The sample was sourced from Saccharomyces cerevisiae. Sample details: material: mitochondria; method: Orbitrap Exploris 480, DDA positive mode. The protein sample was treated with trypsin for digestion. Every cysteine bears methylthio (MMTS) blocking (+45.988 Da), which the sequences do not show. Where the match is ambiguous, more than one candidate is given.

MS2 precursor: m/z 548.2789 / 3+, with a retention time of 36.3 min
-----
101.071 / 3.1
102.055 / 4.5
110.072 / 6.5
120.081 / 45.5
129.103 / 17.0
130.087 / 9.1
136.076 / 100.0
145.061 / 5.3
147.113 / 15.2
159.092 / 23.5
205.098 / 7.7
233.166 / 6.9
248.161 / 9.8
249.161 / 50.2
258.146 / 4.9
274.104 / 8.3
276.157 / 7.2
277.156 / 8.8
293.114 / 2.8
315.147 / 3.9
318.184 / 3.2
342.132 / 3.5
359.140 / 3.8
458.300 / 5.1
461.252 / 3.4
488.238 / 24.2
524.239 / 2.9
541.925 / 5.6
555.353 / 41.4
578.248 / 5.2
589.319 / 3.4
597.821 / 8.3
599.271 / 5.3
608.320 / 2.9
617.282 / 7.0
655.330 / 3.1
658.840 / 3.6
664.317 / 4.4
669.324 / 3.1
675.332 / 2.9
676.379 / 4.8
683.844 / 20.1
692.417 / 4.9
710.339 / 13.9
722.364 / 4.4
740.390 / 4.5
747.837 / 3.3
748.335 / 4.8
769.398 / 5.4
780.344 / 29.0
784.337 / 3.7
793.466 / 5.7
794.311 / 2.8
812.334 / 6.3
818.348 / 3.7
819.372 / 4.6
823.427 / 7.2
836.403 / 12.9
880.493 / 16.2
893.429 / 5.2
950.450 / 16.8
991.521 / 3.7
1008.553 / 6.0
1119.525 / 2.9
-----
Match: YLGDWQSTHPPITK
Posterior probability: 0.99
Mods: none | Chemical formula: C76H111N19O22 | Theoretical neutral mass: 1641.8151 Da | Intensity explained: 55% | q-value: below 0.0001 | Observed mass: 1641.815 Da | Order not fixed by the main ion series: P11-I12
Peak assignments: y(1) = 147.113 | y(2) = 248.161 | y(4) = 458.300 | y(5) = 555.353 | y(6) = 692.417 | y(7) = 793.466 | y(8) = 880.493 | y(9) = 1008.553 | y(10)++ = 597.821 | y(11)++ = 655.330 | y(12)++ = 683.844 | y(13)++ = 740.390 | b(2) = 277.156 | y(1)-H2O = 129.103 | y(1)-NH3 = 130.087 | y(9)-NH3 = 991.521 | y(12)-NH3++ = 675.332 | a(2) = 249.161 | WQ internal = 315.147 | GDW internal = 359.140 | Q immonium = 101.071 | H immonium = 110.072 | Y immonium = 136.076 | W immonium = 159.092
Looks chimeric with: SGEISVDFDK (2+), giving b(2) = 145.061 | b(3) = 274.104 | y(4) = 524.239 | y(6) = 710.339 | y(7) = 823.427